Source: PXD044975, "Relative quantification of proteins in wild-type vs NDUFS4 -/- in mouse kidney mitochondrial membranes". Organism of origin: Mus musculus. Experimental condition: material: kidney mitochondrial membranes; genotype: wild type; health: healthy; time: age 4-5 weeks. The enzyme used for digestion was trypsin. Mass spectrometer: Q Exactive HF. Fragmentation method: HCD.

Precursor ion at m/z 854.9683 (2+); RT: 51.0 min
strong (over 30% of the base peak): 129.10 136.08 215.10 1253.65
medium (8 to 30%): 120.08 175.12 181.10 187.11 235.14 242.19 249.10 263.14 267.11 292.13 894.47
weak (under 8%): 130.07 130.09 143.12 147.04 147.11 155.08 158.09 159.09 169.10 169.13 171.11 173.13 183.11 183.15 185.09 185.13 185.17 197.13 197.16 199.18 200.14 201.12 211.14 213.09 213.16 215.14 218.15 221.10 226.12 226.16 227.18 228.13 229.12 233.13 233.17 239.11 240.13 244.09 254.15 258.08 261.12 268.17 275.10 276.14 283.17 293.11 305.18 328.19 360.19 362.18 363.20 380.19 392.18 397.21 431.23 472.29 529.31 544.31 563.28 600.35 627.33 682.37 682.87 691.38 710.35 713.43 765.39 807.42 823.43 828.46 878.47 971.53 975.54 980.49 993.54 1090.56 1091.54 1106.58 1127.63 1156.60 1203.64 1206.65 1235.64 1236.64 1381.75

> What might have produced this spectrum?
1. DVLKPYVAIFAESTR - 99%

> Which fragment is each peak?
y1+: 175.12
y3+: 363.20
y5+: 563.28
y6+: 710.35
y7+: 823.43
y8+: 894.47
y9+: 993.54
y10+: 1156.60
y11+: 1253.65
y11++: 627.33
y12+: 1381.75
y12++: 691.38
b2+: 215.10
b3+: 328.19
y1-NH3+: 158.09
y9-H2O+: 975.54
y11-H2O+: 1235.64
y11-NH3+: 1236.64
y12-H2O++: 682.37
y12-NH3++: 682.87
b11-H2O++: 600.35
a2+: 187.11
int(VA-CO): 143.12
int(VA): 171.11
int(AI): 185.13
int(VL-CO): 185.17
int(VL): 213.16
int(KP): 226.16
int(PY-CO): 233.13
int(YV-CO): 235.14
int(LK): 242.19
int(PY): 261.12
int(YV): 263.14
int(PYV): 360.19
int(PYVA): 431.23
int(PYVAI): 544.31
immonium F: 120.08
immonium Y: 136.08